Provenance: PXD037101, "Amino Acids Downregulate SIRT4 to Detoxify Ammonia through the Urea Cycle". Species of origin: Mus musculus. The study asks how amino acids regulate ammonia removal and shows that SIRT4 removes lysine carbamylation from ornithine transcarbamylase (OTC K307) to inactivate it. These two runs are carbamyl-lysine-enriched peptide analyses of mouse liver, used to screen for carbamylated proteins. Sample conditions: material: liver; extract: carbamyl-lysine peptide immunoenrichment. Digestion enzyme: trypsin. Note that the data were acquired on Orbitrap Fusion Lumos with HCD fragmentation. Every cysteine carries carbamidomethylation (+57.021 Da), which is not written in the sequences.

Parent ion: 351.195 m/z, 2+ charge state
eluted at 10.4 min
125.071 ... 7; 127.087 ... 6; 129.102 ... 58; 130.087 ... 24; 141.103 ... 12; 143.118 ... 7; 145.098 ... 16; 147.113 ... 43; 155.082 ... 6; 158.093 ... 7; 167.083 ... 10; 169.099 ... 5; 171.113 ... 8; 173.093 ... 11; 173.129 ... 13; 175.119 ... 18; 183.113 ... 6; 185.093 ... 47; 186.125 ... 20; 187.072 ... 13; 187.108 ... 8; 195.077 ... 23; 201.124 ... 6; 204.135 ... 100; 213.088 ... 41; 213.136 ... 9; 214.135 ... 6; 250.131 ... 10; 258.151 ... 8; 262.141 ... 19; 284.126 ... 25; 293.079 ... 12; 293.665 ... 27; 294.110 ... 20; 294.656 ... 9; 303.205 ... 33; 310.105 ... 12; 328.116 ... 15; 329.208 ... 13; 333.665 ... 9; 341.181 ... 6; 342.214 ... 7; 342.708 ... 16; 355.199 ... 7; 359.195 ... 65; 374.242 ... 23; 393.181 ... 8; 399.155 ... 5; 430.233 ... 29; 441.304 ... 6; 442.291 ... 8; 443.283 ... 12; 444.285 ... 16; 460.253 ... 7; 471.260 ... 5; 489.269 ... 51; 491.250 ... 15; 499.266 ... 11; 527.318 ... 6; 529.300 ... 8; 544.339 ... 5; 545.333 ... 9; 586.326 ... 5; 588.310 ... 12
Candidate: ATVAPDK (0.98)
Mods: none
Backbone bonds with an ion: 5 of 6
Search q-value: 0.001
Source protein: Bifunctional glutamate/proline--tRNA ligase (Eprs1, Q8CGC7)
Residues: 174-180
Stretches of unproven order: A1-T2
Peak identities: 359.195: y3 | 129.102: y1-H2O | 147.113: y1 | 430.233: y4 | 284.126: int(APD) | 130.087: y1-NH3 | 262.141: y2 | 145.098: a2 | 173.093: b2 | 529.300: y5 | 341.181: y3-H2O | 155.082: b2-H2O
Another precursor seems to contribute: DPDAVGK, charge 2, m/z 351.18; its peaks: 204.135: y2 | 213.088: b2 | 303.205: y3 | 328.116: b3 | 374.242: y4 | 399.155: b4 | 489.269: y5 | 586.326: y6